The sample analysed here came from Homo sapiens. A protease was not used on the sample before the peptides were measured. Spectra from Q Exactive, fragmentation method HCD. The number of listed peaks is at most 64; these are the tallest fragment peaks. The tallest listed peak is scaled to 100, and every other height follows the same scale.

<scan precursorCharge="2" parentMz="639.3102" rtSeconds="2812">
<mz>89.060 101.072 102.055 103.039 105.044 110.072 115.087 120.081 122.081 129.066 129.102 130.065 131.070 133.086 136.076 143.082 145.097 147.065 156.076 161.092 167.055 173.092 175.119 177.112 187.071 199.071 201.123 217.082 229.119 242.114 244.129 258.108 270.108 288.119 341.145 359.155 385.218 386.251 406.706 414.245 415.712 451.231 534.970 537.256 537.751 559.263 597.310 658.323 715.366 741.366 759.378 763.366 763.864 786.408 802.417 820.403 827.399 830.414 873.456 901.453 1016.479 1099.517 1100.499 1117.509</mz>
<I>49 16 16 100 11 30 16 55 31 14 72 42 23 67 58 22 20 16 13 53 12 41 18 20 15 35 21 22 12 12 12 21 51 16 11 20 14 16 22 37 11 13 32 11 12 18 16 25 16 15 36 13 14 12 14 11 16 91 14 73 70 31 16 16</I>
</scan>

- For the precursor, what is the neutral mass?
  (m/z − 1.00728) × 2 = 1276.606 Da.

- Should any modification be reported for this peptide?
  The answer is no.

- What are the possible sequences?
  DLRSWTAADTAA
Assignment confidence: very high, 99%

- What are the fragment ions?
  b7 (830.414); b8 (901.453); b9 (1016.479); y2 (161.092); internal-ADT-H2O (270.108); b6 (759.378); b10-H2O (1099.517); b5 (658.323); b7-H2O++ (406.706); y2-H2O (143.082); a2 (201.123); internal-AAD (258.108); y4-H2O (359.155); b10++ (559.263); internal-ADT (288.119); b10-NH3 (1100.499); b6-H2O (741.366); b3 (385.218); a7 (802.417); a8 (873.456); b8++ (451.231); y3-H2O (244.129); b2 (229.119); b7++ (415.712)

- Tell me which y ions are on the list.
  y2.

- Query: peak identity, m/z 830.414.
  mz=830.414; ion=b7; description=the first 7 residues (DLRSWTA), charge 1+

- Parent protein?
  HLA class I histocompatibility antigen, B alpha chain (HLA-B, P01889), residues 153 to 164; number of other genes with the same peptide: 2.